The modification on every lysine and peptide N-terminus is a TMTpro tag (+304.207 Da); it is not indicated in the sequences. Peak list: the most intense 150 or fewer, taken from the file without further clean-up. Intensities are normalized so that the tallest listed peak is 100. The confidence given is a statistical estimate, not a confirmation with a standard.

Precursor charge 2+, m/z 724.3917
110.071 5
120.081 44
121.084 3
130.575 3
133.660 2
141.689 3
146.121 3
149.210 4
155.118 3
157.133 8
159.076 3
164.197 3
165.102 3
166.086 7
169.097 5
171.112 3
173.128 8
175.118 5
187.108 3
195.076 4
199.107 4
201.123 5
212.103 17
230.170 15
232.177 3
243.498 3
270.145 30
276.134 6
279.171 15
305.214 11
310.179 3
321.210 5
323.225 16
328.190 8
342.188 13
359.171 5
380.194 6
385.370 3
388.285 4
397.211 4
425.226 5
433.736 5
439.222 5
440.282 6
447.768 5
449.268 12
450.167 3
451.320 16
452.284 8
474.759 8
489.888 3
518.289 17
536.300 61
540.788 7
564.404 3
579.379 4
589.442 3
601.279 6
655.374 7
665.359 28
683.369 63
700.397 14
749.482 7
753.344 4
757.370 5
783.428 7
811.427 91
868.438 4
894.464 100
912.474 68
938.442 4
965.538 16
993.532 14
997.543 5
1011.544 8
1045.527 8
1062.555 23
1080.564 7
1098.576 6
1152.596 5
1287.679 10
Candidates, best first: {"GSSFQTVSALF": "high"}
Molecular formula: C60[13C]7H103N13[15N]2O20
Calculated mass: 1446.7679 Da
Bonds covered: 9 of 10
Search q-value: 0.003
Precursor neutral mass: 1446.769 Da
Peptide ends: one end was not made by the enzyme
Order taken from the database: G1-S2
Fragment matches:
y1 166.086
y2 279.171
b2 449.268
b3 536.300
b4 683.369
b5 811.427
b6 912.474
b7 1011.544
b8 1098.576
b3-H2O 518.289
b4-H2O 665.359
b6-H2O 894.464
b7-H2O 993.532
b8-H2O 1080.564
a4 655.374
a5 783.428
int(SA) 159.076
int(VS-H2O) 169.097
int(TV-CO) 173.128
int(VS) 187.108
int(TV) 201.123
int(FQ) 276.134
imm(F) 120.081
whole tag 305.214
imm(F) isotope 121.084

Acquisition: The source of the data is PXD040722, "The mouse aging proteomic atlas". Material from Mus musculus was analysed. The sample: strain: C57BL/6J; genotype: wild type; mixed in run: ages 6, 15, 24 and 30 months. The sample was digested using trypsin. Instrument: Orbitrap Fusion Lumos.